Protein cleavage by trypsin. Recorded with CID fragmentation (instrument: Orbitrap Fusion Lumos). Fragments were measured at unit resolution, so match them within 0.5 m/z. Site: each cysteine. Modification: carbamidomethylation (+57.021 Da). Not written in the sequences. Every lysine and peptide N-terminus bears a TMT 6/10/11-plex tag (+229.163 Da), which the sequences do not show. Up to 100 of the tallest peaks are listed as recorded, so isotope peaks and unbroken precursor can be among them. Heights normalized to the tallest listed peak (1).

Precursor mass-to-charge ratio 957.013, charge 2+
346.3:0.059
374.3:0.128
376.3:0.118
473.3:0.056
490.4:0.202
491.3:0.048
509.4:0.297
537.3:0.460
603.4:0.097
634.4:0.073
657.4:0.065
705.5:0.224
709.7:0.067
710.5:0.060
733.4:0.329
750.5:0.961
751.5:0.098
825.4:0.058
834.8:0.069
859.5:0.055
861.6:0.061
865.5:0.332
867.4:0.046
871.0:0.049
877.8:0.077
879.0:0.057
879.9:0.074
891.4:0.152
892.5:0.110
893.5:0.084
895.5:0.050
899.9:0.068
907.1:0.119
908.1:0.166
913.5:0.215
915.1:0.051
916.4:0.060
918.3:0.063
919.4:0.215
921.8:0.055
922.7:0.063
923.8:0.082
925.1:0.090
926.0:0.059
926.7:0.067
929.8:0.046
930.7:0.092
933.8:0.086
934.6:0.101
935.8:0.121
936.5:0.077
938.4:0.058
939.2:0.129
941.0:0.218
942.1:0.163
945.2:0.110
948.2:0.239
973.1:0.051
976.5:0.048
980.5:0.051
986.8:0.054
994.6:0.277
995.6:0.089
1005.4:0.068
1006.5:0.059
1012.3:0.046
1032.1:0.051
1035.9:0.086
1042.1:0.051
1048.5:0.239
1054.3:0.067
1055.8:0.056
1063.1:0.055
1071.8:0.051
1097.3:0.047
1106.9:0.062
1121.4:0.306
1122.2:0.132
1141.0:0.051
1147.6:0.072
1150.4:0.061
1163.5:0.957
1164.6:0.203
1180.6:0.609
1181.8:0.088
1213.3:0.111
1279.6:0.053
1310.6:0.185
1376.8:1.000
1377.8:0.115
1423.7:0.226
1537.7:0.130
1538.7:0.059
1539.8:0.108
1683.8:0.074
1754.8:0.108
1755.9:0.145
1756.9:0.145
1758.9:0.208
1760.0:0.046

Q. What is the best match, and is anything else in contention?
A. GSYPVWEDFINK, probability 99%

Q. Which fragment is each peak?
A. 346.3 a2, 374.3 b2, 376.3 y1, 473.3 y2-NH3, 490.4 y2, 491.3 y2 isotope, 509.4 a3, 537.3 b3, 603.4 y3, 634.4 b4, 705.5 a5, 733.4 b5, 750.5 y4, 751.5 y4 isotope, 865.5 y5, 919.4 b6, 948.2 precursor-H2O++, 976.5 y6-H2O, 994.6 y6, 995.6 y6 isotope, 1048.5 b7, 1163.5 b8, 1164.6 b8 isotope, 1180.6 y7, 1279.6 y8, 1310.6 b9, 1376.8 y9, 1377.8 y9 isotope, 1423.7 b10, 1537.7 b11, 1538.7 b11 isotope, 1539.8 y10

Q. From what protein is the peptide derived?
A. Protein MTSS 1 (MTSS1, O43312), residues 25 to 36.

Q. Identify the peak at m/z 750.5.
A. What appears at m/z 750.5 is y4, namely the last 4 residues (FINK), charge 1+.

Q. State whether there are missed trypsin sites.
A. None were missed.

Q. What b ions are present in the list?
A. b2, b3, b4, b5, b6, b7, b8, b9, b10 and b11.